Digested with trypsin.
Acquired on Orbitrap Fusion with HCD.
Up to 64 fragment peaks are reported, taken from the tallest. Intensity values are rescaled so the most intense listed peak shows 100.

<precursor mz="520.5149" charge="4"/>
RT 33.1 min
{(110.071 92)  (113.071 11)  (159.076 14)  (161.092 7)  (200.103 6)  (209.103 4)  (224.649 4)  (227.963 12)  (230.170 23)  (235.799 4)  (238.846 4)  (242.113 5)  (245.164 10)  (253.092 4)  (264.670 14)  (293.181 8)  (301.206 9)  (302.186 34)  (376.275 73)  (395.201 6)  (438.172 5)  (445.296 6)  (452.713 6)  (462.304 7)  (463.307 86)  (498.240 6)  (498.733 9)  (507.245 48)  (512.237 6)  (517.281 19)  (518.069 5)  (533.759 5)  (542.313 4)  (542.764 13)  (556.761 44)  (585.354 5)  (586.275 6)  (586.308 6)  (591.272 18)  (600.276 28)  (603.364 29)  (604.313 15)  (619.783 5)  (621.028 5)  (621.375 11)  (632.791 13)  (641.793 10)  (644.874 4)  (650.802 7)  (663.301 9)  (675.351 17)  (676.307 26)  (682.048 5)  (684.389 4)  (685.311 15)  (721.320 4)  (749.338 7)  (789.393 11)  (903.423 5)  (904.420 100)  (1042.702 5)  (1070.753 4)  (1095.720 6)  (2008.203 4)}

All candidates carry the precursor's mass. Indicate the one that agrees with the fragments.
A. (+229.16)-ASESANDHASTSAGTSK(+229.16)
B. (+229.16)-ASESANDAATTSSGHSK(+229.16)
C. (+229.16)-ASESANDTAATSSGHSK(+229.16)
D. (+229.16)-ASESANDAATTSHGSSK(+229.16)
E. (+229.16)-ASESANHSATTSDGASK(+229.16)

A, namely (+229.16)-ASESANDHASTSAGTSK(+229.16).

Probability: 0.99
Matched peaks:
y1: 376.275
y2: 463.307
y4: 621.375
b1: 301.206
b3: 517.281
b4: 604.313
b5: 675.351
b6: 789.393
b7: 904.420
b9++: 556.761
b10++: 600.276
b11++: 650.802
y2-H2O: 445.296
y4-H2O: 603.364
y4-H2O++: 302.186
b4-H2O: 586.308
b8-H2O++: 512.237
b10-H2O++: 591.272
b11-H2O++: 641.793
b12-H2O++: 685.311
b13-NH3++: 721.320
b14-H2O++: 749.338
int. SA: 159.076
int. HA: 209.103
int. DH: 253.092
int. ANDH: 438.172
imm(H): 110.071
tag ion: 230.170